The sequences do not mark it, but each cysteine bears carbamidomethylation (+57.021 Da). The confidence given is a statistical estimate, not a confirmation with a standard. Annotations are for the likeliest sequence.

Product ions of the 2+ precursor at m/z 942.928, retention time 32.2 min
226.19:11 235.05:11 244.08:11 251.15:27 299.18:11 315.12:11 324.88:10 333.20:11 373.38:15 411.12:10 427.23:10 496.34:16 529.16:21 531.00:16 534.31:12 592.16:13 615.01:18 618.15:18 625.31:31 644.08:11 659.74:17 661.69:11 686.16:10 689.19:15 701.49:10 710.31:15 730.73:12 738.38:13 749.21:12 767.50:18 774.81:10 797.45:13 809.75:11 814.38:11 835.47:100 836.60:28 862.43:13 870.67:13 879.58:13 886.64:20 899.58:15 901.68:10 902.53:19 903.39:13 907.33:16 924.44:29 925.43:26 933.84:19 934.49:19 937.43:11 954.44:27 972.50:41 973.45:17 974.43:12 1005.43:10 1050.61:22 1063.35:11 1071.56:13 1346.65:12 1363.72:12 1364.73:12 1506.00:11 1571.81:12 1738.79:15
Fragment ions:
a(2): 251.15
y(4): 496.34
y(10)++: 618.15
y(5): 625.31
y(6): 738.38
b(6)-NH3: 797.45
b(6): 814.38
y(7): 835.47
y(7) 13C: 836.60
precursor-H2O++: 933.84
y(8): 972.50
y(8) 13C: 973.45
b(8): 1050.61
y(9): 1071.56
y(11)-NH3: 1346.65
y(11): 1363.72
y(11) 13C: 1364.73
b(14): 1738.79
Proposed sequence: FMNEEYVHPIEDYAK, probability 0.98
Mods: none
Explained intensity: 40%
Bond coverage: 9 of 14
Order not shown by the fragments: F1-E4, D12-A14

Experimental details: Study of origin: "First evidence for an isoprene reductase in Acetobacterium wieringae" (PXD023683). Sample conditions: organism: enrichment culture (Acetobacterium wieringae and Comamonas sp.); material: cells; medium: H2/bicarbonate minimal medium; treatment: isoprene; time: 10 days. Digestion protease: trypsin. Acquisition: HCD on Orbitrap Fusion Lumos. Fragment masses are of low resolution, good to about 0.5 m/z.